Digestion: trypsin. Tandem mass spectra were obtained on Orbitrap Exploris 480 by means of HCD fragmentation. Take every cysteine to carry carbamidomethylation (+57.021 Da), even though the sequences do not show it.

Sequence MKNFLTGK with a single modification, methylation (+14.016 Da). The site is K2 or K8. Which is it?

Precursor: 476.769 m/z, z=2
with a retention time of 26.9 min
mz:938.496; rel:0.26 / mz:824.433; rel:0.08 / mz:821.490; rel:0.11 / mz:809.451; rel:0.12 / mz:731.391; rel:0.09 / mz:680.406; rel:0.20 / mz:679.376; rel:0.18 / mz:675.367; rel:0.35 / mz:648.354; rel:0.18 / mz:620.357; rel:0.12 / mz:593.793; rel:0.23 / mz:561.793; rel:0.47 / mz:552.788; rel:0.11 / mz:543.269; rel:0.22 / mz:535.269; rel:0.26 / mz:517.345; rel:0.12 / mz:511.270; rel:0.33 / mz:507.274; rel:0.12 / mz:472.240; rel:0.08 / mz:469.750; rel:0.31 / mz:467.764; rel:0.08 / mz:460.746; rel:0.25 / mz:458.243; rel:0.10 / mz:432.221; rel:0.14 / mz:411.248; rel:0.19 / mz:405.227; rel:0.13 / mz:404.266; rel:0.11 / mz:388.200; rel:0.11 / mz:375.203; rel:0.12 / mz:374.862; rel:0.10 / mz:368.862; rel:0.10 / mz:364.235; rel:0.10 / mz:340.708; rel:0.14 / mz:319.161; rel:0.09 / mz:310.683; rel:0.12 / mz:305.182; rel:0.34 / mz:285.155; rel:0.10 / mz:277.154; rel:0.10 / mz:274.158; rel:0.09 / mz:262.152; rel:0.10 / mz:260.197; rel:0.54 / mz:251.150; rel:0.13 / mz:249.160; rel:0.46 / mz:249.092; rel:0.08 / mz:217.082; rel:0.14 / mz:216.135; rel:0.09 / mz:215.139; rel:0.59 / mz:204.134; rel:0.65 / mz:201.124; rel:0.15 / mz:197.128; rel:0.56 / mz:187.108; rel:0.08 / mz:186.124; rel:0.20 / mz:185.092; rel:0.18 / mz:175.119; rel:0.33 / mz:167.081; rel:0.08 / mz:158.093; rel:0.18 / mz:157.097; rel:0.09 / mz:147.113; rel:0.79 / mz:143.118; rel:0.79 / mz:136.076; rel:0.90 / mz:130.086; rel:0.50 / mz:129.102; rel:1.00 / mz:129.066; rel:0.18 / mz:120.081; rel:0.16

Localized to K2: MK(me)NFLTGK. When tested against y1 at 147.113, y2 at 204.134 and y3 at 305.182, the placement at K2 holds and the placement at K8 does not.

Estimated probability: 90%
Ions assigned:
120.08	imm(F)
129.10	y1-H2O
130.09	y1-NH3
147.11	y1
186.12	y2-H2O
187.11	y2-NH3
201.12	y4-NH3²⁺
204.13	y2
274.16	b2
305.18	y3
375.20	b6²⁺
388.20	b3
411.25	y7²⁺
467.76	parent-H2O²⁺
507.27	a4
535.27	b4
620.36	a5
648.35	b5
679.38	y6
731.39	b6-H2O
821.49	y7